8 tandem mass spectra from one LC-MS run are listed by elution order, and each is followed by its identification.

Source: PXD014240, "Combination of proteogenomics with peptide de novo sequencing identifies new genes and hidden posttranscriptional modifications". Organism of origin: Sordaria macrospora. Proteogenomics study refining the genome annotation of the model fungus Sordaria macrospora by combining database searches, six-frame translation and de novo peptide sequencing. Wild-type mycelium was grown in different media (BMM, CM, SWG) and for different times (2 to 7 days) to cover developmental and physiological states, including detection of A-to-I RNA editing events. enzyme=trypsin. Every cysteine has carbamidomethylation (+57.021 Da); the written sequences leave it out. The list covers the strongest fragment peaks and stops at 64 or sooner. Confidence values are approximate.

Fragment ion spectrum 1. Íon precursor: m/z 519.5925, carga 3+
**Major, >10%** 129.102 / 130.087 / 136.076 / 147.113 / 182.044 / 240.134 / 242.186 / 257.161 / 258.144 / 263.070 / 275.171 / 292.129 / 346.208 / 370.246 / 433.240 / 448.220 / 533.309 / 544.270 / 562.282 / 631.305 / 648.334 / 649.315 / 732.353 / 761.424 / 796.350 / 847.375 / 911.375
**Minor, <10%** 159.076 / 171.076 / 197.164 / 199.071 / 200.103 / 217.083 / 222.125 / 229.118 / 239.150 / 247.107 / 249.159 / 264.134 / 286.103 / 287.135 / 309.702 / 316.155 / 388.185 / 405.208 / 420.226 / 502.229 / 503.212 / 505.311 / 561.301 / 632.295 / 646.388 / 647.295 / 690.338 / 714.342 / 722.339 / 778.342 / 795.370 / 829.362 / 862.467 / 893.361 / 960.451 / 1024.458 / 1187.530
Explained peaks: 147.113 y1 +K; 275.171 y2 +Q; 346.208 y3 +A; 433.240 y4 +S; 562.282 y5 +E; 649.315 y6 +S; 796.350 y7 +M[Oxidation]; 911.375 y8 +D; 1024.458 y9 +I; 1187.530 y10 +Y; 722.339 y12²⁺ +KQ; 242.186 b2 +IK; 370.246 b3 +Q; 533.309 b4 +Y; 646.388 b5 +I; 761.424 b6 +D; 129.102 y1-H2O; 130.087 y1-NH3; 257.161 y2-H2O; 258.144 y2-NH3; 544.270 y5-H2O; 631.305 y6-H2O; 316.155 y6-H2O²⁺; 732.353 y7-CH4SO; 778.342 y7-H2O; 847.375 y8-CH4SO; 893.361 y8-H2O; 690.338 y12-CH4SO²⁺; 505.311 a4; 159.076 SA internal; 199.071 SE-H2O internal; 200.103 AQ internal; 217.083 SE internal; 229.118 ID internal; 263.070 DM[Oxidation] internal; 264.134 QY-CO internal; 287.135 SAQ internal; 292.129 QY internal; 420.226 KQY internal; 136.076 Y immonium
Assignment: IKQYIDM[Oxidation]SESAQK - 0.99
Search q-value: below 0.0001
Source protein: Probable endonuclease LCL3 (SMACR_05033, A0A8S9A2R0)
Order not fixed by the main ion series: none

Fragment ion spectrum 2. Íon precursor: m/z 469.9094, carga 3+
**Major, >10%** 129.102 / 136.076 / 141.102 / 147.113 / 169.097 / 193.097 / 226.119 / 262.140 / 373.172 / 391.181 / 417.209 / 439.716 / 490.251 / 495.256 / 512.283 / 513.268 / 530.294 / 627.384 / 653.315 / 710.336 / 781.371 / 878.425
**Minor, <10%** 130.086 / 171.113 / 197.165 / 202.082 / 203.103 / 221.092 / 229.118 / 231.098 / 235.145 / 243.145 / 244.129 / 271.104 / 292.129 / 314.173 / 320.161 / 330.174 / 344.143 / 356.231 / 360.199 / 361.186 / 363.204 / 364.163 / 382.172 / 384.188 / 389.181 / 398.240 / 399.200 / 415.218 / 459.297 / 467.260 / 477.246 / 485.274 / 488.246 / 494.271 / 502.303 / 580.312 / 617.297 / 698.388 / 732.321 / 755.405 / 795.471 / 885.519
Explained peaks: 147.113 y1 +K; 262.140 y2 +D; 391.181 y3 +E; 490.251 y4 +V; 653.315 y5 +Y; 710.336 y6 +G; 781.371 y7 +A; 878.425 y8 +P; 439.716 y8²⁺; 243.145 b2 +KN; 330.174 b3 +S; 417.209 b4 +S; 530.294 b5 +L; 314.173 b6²⁺ +P; 698.388 b7 +A; 755.405 b8 +G; 129.102 y1-H2O; 130.086 y1-NH3; 244.129 y2-H2O; 373.172 y3-H2O; 226.119 b2-NH3; 399.200 b4-H2O; 512.283 b5-H2O; 513.268 b5-NH3; 141.102 PA-CO internal; 169.097 PA internal; 193.097 GY-CO internal; 202.082 NS internal; 221.092 GY internal; 229.118 VE internal; 292.129 AGY internal; 320.161 GYV internal; 344.143 VED internal; 389.181 PAGY internal; 617.297 PAGYVE internal; 136.076 Y immonium
Assignment: KNSSLPAGYVEDK - 0.99
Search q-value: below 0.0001
Source protein: Carnitine O-acetyltransferase, mitochondrial (SMACR_01845, A0A8S9A5W8)
Order not fixed by the main ion series: K1-N2

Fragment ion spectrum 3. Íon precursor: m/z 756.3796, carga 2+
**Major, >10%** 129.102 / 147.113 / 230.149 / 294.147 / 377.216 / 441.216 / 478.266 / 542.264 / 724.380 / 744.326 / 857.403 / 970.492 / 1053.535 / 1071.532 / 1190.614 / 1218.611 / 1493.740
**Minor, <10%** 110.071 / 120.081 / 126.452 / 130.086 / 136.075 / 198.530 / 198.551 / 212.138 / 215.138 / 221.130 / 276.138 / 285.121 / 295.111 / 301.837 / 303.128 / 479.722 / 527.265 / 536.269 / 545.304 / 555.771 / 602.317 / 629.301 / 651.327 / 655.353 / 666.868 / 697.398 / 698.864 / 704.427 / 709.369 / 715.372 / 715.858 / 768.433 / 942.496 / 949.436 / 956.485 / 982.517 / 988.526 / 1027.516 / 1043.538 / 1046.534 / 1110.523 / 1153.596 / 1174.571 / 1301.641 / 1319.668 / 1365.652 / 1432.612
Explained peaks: 147.113 y1 +K; 294.147 y2 +M[Oxidation]; 441.216 y3 +F; 542.264 y4 +T; 655.353 y5 +I; 768.433 y6 +I; 1153.596 y9 +RND; 698.864 y11²⁺ +KD; 629.301 b5; 744.326 b6 +D; 857.403 b7 +I; 970.492 b8 +I; 1071.532 b9 +T; 536.269 b9²⁺; 1218.611 b10 +F; 1365.652 b11 +M[Oxidation]; 129.102 y1-H2O; 130.086 y1-NH3; 230.149 y2-CH4SO; 276.138 y2-H2O; 377.216 y3-CH4SO; 478.266 y4-CH4SO; 666.868 y11-CH4SO²⁺; 1053.535 b9-H2O; 527.265 b9-H2O²⁺; 1301.641 b11-CH4SO; 942.496 a8; 1190.614 a10; 724.380 precursor-CH4SO²⁺; 215.138 IT internal; 295.111 FM[Oxidation] internal; 120.081 F immonium
Assignment: DKDRNDIITFM[Oxidation]K - 0.99
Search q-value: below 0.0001
Source protein: Cytochrome c (SMACR_02491, A0A8S8ZN55)
Order not fixed by the main ion series: K2-D3, R4-N5

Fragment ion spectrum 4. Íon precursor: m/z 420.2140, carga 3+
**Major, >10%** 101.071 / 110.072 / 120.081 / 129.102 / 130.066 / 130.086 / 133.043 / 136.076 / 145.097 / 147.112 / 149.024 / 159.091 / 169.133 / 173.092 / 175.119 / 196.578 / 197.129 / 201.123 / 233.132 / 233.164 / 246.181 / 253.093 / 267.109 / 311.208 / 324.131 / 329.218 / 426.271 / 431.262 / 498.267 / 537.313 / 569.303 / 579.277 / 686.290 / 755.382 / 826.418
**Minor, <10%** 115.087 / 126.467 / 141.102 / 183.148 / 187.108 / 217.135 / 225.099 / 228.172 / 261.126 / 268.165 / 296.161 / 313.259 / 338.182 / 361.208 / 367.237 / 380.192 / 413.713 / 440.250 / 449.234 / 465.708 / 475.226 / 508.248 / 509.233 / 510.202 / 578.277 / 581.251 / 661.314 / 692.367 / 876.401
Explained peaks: 147.112 y1 +K; 246.181 y2 +V; 361.208 y3 +D; 498.267 y4 +H; 569.303 y5 +A; 755.382 y6 +W; 826.418 y7 +A; 413.713 y7²⁺; 449.234 y8²⁺ +A; 261.126 b2 +M[Oxidation]L; 129.102 y1-H2O; 130.086 y1-NH3; 228.172 y2-H2O; 197.129 b2-CH4SO; 440.250 b5-CH4SO; 233.132 a2; 324.131 AHD internal; 110.072 H immonium; 159.091 W immonium
Assignment: M[Oxidation]LTAAWAHDVK - 0.99
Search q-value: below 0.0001
Source protein: Arginine N-methyltransferase 2 (SMACR_08035, A0A8S8ZNS4)
Order not fixed by the main ion series: M1-L2

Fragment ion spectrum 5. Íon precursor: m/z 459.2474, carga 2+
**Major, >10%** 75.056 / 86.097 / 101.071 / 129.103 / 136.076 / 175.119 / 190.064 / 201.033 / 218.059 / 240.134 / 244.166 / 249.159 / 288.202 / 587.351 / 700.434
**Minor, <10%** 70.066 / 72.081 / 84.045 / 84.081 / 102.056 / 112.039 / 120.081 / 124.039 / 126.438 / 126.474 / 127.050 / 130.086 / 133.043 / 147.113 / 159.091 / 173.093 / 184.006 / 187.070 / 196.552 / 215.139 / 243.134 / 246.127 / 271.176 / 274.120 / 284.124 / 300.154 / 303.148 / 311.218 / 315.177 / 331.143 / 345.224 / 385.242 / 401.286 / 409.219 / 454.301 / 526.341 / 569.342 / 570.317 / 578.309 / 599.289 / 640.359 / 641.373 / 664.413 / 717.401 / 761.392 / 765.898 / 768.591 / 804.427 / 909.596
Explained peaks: 175.119 y1 +R; 288.202 y2 +L; 401.286 y3 +I; 587.351 y5 +EG; 700.434 y6 +I; 218.059 b2 +GC; 331.143 b3 +I; 271.176 y2-NH3; 569.342 y5-H2O; 190.064 a2; 303.148 a3; 187.070 EG internal; 215.139 IE-CO internal; 243.134 IE internal; 246.127 CI-CO internal; 274.120 CI internal; 300.154 IEG internal; 84.045 E-H2O immonium; 86.097 L/I immonium; 102.056 E immonium; 133.043 C(cam) immonium
Assignment: GCIEGILR - 0.99
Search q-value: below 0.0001
Source protein: Reverse transcriptase domain-containing protein (SMACR_06591, A0A8S8ZYK5)
Order not fixed by the main ion series: G1-C2, E4-G5

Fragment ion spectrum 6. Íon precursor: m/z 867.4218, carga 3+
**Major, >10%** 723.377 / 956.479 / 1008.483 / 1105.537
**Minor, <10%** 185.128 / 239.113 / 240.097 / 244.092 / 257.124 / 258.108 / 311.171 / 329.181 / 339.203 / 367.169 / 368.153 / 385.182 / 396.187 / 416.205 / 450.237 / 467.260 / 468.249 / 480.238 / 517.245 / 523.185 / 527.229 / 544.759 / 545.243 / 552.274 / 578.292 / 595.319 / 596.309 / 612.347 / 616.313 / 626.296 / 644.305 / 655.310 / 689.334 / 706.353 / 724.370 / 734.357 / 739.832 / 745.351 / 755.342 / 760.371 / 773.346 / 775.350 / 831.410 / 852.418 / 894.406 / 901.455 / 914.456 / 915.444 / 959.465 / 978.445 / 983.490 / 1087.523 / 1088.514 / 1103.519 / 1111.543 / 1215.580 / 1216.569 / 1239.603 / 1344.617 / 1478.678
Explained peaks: 655.310 y6; 1008.483 y9 +PQQ; 1105.537 y10 +P; 914.456 y16²⁺; 244.092 b3 +EGG; 545.243 b6 +IGM; 644.305 b7 +V; 773.346 b8 +E; 983.490 b10 +PL; 1111.543 b11 +Q; 1239.603 b12 +Q; 257.124 y2-H2O; 258.108 y2-NH3; 894.406 y8-NH3; 1087.523 y10-H2O; 1088.514 y10-NH3; 544.759 y10-NH3²⁺; 1215.580 y11-H2O; 1216.569 y11-NH3; 1344.617 y12-NH3; 396.187 b5-H2O; 527.229 b6-H2O; 626.296 b7-H2O; 755.342 b8-H2O; 1478.678 b14-NH3; 517.245 a6; 616.313 a7; 745.351 a8; 239.113 TH internal; 339.203 PLQ internal; 367.169 QTH internal; 385.182 QQQ internal; 467.260 PLQQ internal; 552.274 PPQQT internal; 595.319 PLQQQ internal; 689.334 PPQQTH internal; 723.377 PLQQQQ internal
Assignment: EGGIGMVEPLQQQQPPQQTHAAQQ - 0.90
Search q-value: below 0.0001
Source protein: Histone deacetylase interacting domain-containing protein (SMACR_05784, A0A8S8ZG17)
Order not fixed by the main ion series: E1-G3, I4-M6, P9-L10, P16-Q18, T19-Q24

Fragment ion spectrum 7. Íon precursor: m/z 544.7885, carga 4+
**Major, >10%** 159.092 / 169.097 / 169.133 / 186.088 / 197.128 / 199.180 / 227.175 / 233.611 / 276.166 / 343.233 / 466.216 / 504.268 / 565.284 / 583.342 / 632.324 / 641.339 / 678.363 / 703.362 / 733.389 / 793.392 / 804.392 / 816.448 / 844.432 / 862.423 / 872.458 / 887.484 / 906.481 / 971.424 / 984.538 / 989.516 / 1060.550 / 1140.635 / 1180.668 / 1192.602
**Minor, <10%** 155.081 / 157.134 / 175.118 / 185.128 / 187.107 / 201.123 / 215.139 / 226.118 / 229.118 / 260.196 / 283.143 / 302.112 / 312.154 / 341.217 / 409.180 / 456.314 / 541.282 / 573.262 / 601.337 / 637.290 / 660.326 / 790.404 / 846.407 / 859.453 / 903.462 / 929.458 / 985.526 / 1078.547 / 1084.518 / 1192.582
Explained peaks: 260.196 y2 +LK; 632.324 y5 +NEE; 703.362 y6 +A; 816.448 y7 +L; 887.484 y8 +A; 984.538 y9 +P; 466.216 b4; 233.611 b4²⁺; 565.284 b5 +V; 283.143 b5²⁺; 678.363 b6 +L; 793.392 b7 +D; 906.481 b8 +L; 504.268 b9²⁺ +T; 1078.547 b10 +A; 1192.602 b11 +N; 541.282 y10-NH3²⁺; 989.516 b9-H2O; 1060.550 b10-H2O; 157.134 AL-CO internal; 169.097 PA internal; 185.128 AL internal; 186.088 AN internal; 197.128 LT-H2O internal; 201.123 LD-CO internal; 215.139 LT internal; 229.118 LD internal; 409.180 HGDV internal
Assignment: RHGDVLDLTANPALANEELK - 0.99
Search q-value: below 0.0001
Source protein: UDP-glucose 4-epimerase (SMACR_01166, A0A8S8ZHJ5)
Order not fixed by the main ion series: R1-D4, N16-E18, L19-K20

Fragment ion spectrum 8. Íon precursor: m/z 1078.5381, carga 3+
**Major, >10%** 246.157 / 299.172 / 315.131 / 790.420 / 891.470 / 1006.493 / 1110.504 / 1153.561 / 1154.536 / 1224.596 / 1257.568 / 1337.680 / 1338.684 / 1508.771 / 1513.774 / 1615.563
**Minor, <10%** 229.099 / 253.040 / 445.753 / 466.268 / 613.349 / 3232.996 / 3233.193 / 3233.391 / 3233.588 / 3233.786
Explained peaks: 246.157 y2 +AR; 790.420 y7; 891.470 y8 +T; 1006.493 y9 +D; 1153.561 y10 +F; 1224.596 y11 +A; 1337.680 y12 +L; 315.131 b3 +NAE; 1110.504 b11; 1257.568 b12 +F; 3233.588 precursor; 229.099 PM internal; 299.172 IQG internal; 466.268 PTGPI internal; 1338.684 y12+i
Assignment: NAESENPTGPIFPMIQGILAFDTPYNGLAR - 0.90
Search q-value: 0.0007
Source protein: DUF676 domain-containing protein (SMACR_07853, A0A8S8ZFI6)
Order not fixed by the main ion series: N1-E3, S4-I11, P13-I18, P24-L28, A29-R30